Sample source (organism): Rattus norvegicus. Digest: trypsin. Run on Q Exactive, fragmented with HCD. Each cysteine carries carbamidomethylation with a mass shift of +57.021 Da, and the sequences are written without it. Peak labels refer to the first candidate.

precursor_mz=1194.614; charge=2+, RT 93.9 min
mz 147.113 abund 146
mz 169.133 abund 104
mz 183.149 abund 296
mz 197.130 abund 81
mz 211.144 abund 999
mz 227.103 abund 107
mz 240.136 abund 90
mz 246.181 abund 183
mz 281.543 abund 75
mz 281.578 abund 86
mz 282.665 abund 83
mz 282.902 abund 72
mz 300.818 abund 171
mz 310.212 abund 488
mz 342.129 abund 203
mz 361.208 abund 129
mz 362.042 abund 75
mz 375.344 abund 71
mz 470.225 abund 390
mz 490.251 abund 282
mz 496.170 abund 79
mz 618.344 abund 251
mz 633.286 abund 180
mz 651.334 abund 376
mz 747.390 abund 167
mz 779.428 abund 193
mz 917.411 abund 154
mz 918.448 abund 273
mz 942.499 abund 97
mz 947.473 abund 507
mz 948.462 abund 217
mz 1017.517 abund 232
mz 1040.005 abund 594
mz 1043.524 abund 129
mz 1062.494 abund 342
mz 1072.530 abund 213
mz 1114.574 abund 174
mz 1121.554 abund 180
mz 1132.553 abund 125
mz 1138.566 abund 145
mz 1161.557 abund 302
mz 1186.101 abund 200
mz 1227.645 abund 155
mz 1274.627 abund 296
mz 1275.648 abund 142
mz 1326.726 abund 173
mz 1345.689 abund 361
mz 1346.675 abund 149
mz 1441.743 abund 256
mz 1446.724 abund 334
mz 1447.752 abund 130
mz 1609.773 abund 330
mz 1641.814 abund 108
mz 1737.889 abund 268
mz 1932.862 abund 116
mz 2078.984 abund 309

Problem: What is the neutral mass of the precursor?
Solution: The expression (m/z − 1.00728) × 2 evaluates to 2387.213 Da.

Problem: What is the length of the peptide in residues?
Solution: Length: 21 residues.

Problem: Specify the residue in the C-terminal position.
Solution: Lysine, written K.

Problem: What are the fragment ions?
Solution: y1 = 147.11; y2 = 246.18; y3 = 361.21; y4 = 490.25; y5 = 618.34; y6 = 747.39; y8 = 947.47; y9 = 1062.49; y10 = 1161.56; y11 = 1274.63; y12 = 1345.69; y13 = 1446.72; y14 = 1609.77; y15 = 1737.89; y18 = 2078.98; y18++ = 1040.01; b2 = 211.14; b3 = 310.21; b6 = 651.33; b7 = 779.43; b8 = 942.50; b9 = 1043.52; b10 = 1114.57; b11 = 1227.65; b12 = 1326.73; b13 = 1441.74; b15 = 1641.81; b20++ = 1121.55; y16-NH3++ = 918.45; a2 = 183.15; p-NH3++ = 1186.10; int PV-CO = 169.13; int PV = 197.13; int PE = 227.10; int PED = 342.13; int PEDK = 470.23; int PEDKY = 633.29

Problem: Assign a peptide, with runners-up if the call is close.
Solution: IPVPEDKYTALVDAEEKEDVK 0.99

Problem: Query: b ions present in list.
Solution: b2, b3, b6, b7, b8, b9, b10, b11, b12, b13, b15 and b20.

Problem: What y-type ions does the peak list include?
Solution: y1, y2, y3, y4, y5, y6, y8, y9, y10, y11, y12, y13, y14, y15 and y18.

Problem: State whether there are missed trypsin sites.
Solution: Yes; the enzyme missed 2, after K7 and K17.